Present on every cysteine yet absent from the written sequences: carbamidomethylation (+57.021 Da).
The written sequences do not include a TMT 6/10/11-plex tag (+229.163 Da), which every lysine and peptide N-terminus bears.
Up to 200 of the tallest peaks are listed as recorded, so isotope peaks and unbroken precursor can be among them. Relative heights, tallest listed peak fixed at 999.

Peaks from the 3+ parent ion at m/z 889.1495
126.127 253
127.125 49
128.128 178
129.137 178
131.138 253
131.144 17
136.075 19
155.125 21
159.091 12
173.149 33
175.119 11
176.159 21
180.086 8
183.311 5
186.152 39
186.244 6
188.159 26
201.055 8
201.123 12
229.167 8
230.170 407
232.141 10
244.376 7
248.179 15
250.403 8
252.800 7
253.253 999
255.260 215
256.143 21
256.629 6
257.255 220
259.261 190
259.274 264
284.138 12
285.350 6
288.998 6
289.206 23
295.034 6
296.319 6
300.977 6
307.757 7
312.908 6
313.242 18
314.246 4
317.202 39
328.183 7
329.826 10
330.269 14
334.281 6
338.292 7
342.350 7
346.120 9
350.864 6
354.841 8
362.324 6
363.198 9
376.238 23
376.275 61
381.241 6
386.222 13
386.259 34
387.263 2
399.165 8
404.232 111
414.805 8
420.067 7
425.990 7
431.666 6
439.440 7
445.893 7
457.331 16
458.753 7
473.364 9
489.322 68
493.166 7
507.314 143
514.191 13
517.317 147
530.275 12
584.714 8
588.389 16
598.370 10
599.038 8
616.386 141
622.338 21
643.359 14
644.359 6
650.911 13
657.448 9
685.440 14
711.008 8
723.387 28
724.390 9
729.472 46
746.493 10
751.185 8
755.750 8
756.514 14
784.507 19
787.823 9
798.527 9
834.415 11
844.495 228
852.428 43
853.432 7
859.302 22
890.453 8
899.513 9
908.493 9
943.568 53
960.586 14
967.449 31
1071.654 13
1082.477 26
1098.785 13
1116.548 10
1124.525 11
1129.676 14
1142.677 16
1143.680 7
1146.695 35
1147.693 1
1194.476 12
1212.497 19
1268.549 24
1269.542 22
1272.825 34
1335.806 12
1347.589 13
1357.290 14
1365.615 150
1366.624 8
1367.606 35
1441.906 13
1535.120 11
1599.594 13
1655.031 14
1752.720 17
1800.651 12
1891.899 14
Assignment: SSIVLDVKPWDDETDMK
ID confidence: 99%
Elemental formula: C110[13C]12H196N23[15N]3O37S
Precursor error: -0.8 ppm
Matched intensity: 49%
Backbone bonds with an ion: 16 of 16
Source protein: Elongation factor 1-delta (MGAL_10B031759, A0A8B6E013)
Protein positions: 175-191
Taxon: Mytilus galloprovincialis
Observed mass: 2664.427 Da
Residues whose order the peaks leave open: none
Identified fragments: tag reporter (126.127), tag reporter (127.125), tag reporter (128.128), tag reporter (129.137), tag reporter (131.138), tag reporter (131.144), immonium W (159.091), whole tag (230.170), a1 (289.206), b1 (317.202), internal VLD (328.183), a2 (376.238), y1 (376.275), b2-H2O (386.222), internal PWD (399.165), b2 (404.232), a3 (489.322), y2 (507.314), internal PWDD (514.191), b3 (517.317), a4 (588.389), b4-H2O (598.370), b4 (616.386), y3 (622.338), b8^2 (650.911), internal LDVK (685.440), y4 (723.387), y4 isotope (724.390), b5 (729.472), y5-H2O (834.415), b6 (844.495), y5 (852.428), y5 isotope (853.432), b7 (943.568), y6 (967.449), y7 (1082.477), y8 (1268.549), y8 isotope (1269.542), y9-H2O (1347.589), y9 (1365.615), y9 isotope (1366.624)

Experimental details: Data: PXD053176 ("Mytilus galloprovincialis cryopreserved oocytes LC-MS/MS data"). This sample is of Mytilus galloprovincialis origin. Conditions of this sample: material: oocytes; multiplexed conditions: seawater control, DMSO 1.5 M, ethylene glycol 1.5 M, each cryoprotectant with flash freezing or monitored slow freezing; fraction: 5. Digest: trypsin. Run on LTQ Orbitrap Elite.